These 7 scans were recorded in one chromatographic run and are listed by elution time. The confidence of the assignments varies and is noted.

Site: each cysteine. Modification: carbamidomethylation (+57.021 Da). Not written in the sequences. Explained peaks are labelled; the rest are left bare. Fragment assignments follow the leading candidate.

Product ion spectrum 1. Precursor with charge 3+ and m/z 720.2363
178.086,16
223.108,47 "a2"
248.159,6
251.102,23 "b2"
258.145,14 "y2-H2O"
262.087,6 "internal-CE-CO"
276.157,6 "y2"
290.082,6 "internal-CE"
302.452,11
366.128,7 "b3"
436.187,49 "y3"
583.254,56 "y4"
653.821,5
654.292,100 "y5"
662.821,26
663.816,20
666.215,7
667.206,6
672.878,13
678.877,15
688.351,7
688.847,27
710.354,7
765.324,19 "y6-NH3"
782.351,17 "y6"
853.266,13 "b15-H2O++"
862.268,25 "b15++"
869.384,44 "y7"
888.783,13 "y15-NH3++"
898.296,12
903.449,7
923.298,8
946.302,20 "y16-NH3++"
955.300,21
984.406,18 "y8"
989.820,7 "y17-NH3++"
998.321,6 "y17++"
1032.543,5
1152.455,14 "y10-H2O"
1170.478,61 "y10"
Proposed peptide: YSDASDCHGEDSQAFCEK with an iron(III) ion in place of three protons (+52.911 Da) (unlocalised) (confidence 90%)
Taxon: Homo sapiens

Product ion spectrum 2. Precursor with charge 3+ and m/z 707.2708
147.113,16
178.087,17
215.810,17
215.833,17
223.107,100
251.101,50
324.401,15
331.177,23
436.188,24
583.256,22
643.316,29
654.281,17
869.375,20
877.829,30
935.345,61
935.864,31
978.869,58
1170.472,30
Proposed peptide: unknown

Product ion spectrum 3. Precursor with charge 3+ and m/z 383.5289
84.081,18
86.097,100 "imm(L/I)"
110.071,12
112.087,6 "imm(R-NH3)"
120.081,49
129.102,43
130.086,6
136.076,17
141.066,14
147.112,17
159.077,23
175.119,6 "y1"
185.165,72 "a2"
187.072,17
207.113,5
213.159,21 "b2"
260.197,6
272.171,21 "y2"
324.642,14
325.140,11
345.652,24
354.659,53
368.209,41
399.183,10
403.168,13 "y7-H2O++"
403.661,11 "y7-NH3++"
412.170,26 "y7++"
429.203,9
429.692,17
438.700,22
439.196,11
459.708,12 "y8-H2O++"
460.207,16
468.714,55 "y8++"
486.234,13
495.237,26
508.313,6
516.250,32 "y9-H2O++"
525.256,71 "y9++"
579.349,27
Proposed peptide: VLLDGVQNPR plus a calcium ion in place of two protons (+37.947 Da), site not determined (confidence 90%)
Taxon: Homo sapiens

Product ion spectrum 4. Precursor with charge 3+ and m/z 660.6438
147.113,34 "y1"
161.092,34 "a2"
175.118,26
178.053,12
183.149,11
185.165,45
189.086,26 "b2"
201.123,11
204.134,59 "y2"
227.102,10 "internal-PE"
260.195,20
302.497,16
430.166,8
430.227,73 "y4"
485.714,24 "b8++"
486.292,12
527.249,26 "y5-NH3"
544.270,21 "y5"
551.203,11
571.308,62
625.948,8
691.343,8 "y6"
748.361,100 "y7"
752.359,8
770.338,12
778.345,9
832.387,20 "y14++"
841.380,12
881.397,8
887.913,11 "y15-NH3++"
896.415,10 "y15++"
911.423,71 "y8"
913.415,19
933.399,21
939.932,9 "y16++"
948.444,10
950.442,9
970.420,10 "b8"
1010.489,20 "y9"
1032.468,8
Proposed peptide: TSQCTLKEVYGFNPEGK with a sodium ion in place of a proton (+21.982 Da); the site is not settled (confidence 90%)
Taxon: Homo sapiens

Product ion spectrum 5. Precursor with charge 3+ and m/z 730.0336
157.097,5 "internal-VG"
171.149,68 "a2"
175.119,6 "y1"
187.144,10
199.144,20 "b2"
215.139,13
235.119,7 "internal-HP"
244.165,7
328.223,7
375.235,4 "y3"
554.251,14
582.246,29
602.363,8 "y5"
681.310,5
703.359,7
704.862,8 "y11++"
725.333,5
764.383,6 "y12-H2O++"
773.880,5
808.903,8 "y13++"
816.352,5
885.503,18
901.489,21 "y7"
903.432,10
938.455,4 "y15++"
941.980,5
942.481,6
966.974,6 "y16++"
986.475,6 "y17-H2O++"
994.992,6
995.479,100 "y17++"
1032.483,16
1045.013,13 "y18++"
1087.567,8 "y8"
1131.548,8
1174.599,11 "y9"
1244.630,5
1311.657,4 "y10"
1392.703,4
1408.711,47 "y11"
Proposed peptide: VVGGCVAHPHSWPW[+15.9949]QVSLR (confidence 50%) or VVGGCVAHPHSW[+15.9949]PWQVSLR (confidence 15%)
The fragments leave the site open.

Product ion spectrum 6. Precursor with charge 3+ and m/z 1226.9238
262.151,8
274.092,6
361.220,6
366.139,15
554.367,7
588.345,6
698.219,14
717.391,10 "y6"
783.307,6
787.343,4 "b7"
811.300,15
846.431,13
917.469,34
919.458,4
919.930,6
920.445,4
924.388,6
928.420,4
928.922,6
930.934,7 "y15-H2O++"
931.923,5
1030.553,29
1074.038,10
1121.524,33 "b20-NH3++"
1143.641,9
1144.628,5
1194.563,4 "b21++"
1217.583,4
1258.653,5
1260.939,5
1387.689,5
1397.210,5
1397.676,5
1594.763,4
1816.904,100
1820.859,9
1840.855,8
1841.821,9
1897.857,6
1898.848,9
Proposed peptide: SNLDEDIIAEENIVSRSEFPESWLWNVEDLK as its M+2 isotope (confidence 25%) or SNLDEDIIAEEN[+0.9840]IVSRSEFPESWLWNVEDLK as its M+1 isotope (confidence 15%) or SNLDEDIIAEENIVSRSEFPESWLWN[+0.9840]VEDLK as its M+1 isotope (confidence 5%)
The 1 Da shift has two readings: isotope or deamidation.

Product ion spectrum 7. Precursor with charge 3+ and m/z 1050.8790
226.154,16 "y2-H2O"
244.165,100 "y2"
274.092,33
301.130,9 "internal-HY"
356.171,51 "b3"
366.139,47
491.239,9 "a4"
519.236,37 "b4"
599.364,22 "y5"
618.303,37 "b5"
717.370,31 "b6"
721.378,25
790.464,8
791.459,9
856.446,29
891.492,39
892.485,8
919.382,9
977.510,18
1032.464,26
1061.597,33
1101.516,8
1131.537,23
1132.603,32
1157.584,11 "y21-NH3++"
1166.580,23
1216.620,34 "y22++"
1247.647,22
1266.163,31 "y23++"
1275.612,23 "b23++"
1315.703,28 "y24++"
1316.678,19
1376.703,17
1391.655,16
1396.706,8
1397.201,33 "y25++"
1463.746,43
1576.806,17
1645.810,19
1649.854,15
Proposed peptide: FAHYVVTSQVVN[+0.9840]TANEAREVAFDLEIPK as its M+2 isotope (confidence 45%) or FAHYVVTSQVVNTAN[+0.9840]EAREVAFDLEIPK as its M+2 isotope (confidence 35%) or FAHYVVTSQ[+0.9840]VVNTANEAREVAFDLEIPK as its M+2 isotope (confidence 10%)
Taxon: Homo sapiens

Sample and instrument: The sample derives from Homo sapiens. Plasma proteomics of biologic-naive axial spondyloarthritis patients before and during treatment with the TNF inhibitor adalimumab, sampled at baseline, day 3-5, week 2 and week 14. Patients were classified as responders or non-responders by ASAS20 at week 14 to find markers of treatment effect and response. The digest was prepared with trypsin. Note that the instrument was Q Exactive HF.